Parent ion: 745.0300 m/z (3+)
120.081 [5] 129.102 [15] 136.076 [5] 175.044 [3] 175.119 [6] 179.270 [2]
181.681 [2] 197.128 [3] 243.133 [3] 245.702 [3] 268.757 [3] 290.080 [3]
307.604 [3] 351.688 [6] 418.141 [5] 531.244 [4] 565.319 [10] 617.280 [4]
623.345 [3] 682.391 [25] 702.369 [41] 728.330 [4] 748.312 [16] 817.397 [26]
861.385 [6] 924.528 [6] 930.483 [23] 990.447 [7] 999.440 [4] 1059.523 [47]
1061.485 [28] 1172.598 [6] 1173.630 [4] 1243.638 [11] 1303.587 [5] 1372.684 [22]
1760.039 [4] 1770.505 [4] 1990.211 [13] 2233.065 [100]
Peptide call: KAC[Carbamidomethyl]EQMIEALELDHNLYR
Conf.: near certain, 99%
Next best: none found
Formula: C95H153N27O31S2; Theoretical neutral mass: 2232.0667 Da; Explained intensity: 78%; Measured neutral mass: 2232.068 Da; Stretches of unproven order: K1-Q5, N15-Y17
Annotated peaks: y1 at 175.119; y4 at 565.319; y5 at 702.369; y5++ at 351.688; y6 at 817.397; y7 at 930.483; y8 at 1059.523; y9 at 1172.598; y10 at 1243.638; y11 at 1372.684; b5 at 617.280; b6 at 748.312; b7 at 861.385; b8 at 990.447; b9 at 1061.485; b9++ at 531.244; b11 at 1303.587; p at 2233.065; int. IE at 243.133; int. C[Carbamidomethyl]E at 290.080; int. C[Carbamidomethyl]EQ at 418.141; imm Y at 136.076

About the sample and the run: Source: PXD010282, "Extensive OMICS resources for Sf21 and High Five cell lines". The study's record names Spodoptera frugiperda and Trichoplusia ni. The protease used was trypsin. Fragment peaks have been charge-reduced to 1+ wherever their charge could be determined.